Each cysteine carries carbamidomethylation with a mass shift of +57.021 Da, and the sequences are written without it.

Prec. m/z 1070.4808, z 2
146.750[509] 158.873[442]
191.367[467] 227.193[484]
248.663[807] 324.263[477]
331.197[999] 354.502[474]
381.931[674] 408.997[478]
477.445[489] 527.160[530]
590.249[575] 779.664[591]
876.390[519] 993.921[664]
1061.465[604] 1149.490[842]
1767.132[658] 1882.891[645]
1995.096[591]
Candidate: SMLEEIAAFSGEWNEDPSK - 60%
Observed mass: 2138.947 Da
Peak identities: 331.20 = y3+, 1061.47 = y9+, 590.25 = b5+

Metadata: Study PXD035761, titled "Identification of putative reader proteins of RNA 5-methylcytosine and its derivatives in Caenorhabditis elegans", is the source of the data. In terms of species, the sample is from Caenorhabditis elegans. The protease used was trypsin. Spectra from Q Exactive. Note that fragments of known charge are reported as if singly charged.